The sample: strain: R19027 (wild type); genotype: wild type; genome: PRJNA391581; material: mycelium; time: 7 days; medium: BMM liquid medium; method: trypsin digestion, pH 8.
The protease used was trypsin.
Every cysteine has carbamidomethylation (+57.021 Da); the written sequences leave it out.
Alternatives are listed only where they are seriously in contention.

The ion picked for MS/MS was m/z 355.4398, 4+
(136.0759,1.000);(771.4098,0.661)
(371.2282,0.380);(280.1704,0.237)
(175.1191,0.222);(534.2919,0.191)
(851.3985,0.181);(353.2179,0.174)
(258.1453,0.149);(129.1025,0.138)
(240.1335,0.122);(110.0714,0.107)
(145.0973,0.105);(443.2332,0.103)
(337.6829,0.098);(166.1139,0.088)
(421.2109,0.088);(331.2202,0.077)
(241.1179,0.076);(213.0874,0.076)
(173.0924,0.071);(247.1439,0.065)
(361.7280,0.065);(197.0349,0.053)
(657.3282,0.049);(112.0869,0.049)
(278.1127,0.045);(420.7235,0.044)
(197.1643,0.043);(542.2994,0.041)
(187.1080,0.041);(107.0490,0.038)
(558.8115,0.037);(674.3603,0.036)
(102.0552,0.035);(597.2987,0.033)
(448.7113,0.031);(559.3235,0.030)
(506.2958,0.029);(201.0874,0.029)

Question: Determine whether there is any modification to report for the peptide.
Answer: No, none to report.

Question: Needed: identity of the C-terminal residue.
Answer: Residue: arginine (R).

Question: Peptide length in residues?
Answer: The peptide has 11 residues.

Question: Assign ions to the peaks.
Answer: 102.0552 immonium E, 112.0869 immonium R-NH3, 136.0759 immonium Y, 166.1139 y2 2+, 175.1191 y1, 213.0874 int(PD), 240.1335 b2-H2O, 241.1179 b2-NH3, 258.1453 b2, 278.1127 int(YN), 280.1704 y4 2+, 331.2202 y2, 337.6829 y5 2+, 353.2179 b3-H2O, 371.2282 b3, 443.2332 y7 2+, 506.2958 a4, 534.2919 b4, 542.2994 y4-NH3, 597.2987 int(PDVER), 657.3282 y5-NH3, 674.3603 y5, 771.4098 y6

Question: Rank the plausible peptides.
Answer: KELYNPDVERR
ID confidence: secure, 99%
Alternatives: none in contention

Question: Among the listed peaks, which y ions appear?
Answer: y1, y2, y4, y5, y6 and y7.

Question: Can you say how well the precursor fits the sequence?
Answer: Compared with the calculated m/z (355.4401), the error amounts to -0.9 ppm.

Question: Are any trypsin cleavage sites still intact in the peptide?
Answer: 2 missed, following K1 and R10.

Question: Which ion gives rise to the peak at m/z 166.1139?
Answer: The ion y2 2+ gives the peak at m/z 166.1139; it corresponds to the last 2 residues (RR), charge 2+.